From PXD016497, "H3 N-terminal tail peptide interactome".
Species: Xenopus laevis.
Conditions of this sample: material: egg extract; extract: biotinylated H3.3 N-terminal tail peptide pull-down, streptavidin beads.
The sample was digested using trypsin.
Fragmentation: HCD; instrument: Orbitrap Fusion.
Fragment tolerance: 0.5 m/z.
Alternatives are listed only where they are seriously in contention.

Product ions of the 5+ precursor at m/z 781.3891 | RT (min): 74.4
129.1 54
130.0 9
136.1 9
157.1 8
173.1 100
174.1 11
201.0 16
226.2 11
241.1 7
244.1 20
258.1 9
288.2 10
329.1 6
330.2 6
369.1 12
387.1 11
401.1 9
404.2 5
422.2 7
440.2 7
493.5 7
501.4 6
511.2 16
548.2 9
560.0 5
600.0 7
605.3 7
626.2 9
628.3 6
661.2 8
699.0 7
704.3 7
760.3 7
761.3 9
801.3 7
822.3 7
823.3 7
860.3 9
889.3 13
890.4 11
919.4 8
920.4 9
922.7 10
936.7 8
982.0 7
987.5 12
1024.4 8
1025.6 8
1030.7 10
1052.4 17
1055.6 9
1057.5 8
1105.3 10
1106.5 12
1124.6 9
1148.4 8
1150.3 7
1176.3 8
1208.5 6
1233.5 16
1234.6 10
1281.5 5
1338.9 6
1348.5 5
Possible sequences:
- SIEEQLGTEIKPIPSSIDKNLYVAEYHSESGEDKP (prob. 0.90)
Modifications: none; Molecular formula: C171H268N42O62; Theoretical neutral mass: 3901.9109 Da; Error: -0.5 ppm; Share of listed intensity explained: 33%; Backbone bonds with an ion: 10 of 34; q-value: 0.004; Protein's organism: Xenopus laevis; Residues the ladder does not order: S1-I2, E4-Q5, L6-E9, I10-P12, P14-V23, A24-E25, Y26-S28, E29-D33, K34-P35
Assigned peaks: imm. Y 136.1 | a2 173.1 | b2 201.0 | y2-H2O 226.2 | y2 244.1 | b3 330.2 | y7 761.3 | y23 3+ 860.3 | b9 987.5 | y30 3+ 1106.5 | y10 1148.4 | y22 2+ 1233.5 | y12 1348.5